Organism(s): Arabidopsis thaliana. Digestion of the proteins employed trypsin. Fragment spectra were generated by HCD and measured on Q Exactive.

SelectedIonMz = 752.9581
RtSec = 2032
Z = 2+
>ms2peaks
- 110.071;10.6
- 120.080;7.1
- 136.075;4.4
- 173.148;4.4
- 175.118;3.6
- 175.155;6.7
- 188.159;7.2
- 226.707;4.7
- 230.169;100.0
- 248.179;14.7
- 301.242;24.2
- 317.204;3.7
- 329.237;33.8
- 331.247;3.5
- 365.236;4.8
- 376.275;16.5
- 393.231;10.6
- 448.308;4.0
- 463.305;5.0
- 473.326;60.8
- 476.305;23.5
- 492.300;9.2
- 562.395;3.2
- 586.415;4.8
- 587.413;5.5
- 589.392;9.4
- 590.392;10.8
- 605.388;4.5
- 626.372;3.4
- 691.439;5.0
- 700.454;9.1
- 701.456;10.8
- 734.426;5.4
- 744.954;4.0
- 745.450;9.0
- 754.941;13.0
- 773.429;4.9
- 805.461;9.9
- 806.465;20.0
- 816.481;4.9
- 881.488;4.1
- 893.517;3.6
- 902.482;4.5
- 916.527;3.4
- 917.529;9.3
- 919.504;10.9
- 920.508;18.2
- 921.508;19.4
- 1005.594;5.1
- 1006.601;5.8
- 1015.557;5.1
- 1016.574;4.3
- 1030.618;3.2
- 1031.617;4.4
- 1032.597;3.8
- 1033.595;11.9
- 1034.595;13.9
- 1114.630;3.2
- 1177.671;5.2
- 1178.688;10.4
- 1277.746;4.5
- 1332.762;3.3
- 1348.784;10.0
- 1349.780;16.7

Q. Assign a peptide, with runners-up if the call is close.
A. (+229.16)-VFITDNLPK(+229.16), 99%

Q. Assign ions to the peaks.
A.
ion	m/z
y1	376.275
y2	473.326
y3	586.415
y4	700.454
y6	916.527
b1	329.237
b2	476.305
b3	589.392
b5	805.461
b6	919.504
b7	1032.597
b6-NH3	902.482
b7-NH3	1015.557
a1	301.242
a2	448.308
imm(F)	120.080
whole tag	230.169
b7-NH3 isotope	1016.574

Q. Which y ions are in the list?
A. y1, y2, y3, y4 and y6.

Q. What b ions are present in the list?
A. b1, b2, b3, b5, b6 and b7.

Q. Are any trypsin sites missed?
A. None.